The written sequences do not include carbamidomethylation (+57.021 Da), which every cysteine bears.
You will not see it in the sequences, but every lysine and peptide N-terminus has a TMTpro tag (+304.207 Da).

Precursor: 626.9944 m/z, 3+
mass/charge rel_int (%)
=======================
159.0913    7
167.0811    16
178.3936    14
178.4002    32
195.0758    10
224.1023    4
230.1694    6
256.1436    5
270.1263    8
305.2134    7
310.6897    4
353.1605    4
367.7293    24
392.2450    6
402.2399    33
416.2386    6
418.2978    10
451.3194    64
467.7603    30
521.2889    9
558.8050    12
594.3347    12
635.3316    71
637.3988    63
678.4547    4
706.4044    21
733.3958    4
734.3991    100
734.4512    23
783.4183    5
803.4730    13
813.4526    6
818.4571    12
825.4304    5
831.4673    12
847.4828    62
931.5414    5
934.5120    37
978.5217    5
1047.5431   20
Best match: SENVLMS(ph)PWK
Match probability: 0.99
Lower-ranked matches: none
Error: +0.3 ppm; Intensity explained: 77%; Bond coverage: 9 of 9; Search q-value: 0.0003; Protein: Protein TASOR 2 (TASOR2, Q5VWN6); Protein's organism: Homo sapiens; Observed mass: 1877.961 Da; Residues whose order the peaks leave open: none
Annotation: 451.3194 (y1) | 637.3988 (y2) | 734.4512 (y3) | 367.7293 (y3²⁺) | 392.2450 (b1) | 521.2889 (b2) | 635.3316 (b3) | 734.3991 (b4) | 847.4828 (b5) | 978.5217 (b6) | 310.6897 (y2-NH3²⁺) | 803.4730 (y4-H3PO4) | 402.2399 (y4-H3PO4²⁺) | 934.5120 (y5-H3PO4) | 467.7603 (y5-H3PO4²⁺) | 1047.5431 (b7-H3PO4) | 706.4044 (a4) | 594.3347 (precursor-H3PO4³⁺) | 159.0913 (immonium W) | 305.2134 (tag ion)

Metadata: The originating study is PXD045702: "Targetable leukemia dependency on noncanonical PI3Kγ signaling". The sample was obtained from Homo sapiens. Sample conditions: extract: phosphopeptide enrichment (Fe-NTA). Protease for the digest: trypsin. The peptide ions were fragmented by HCD; the mass spectrometer was Orbitrap Fusion Lumos.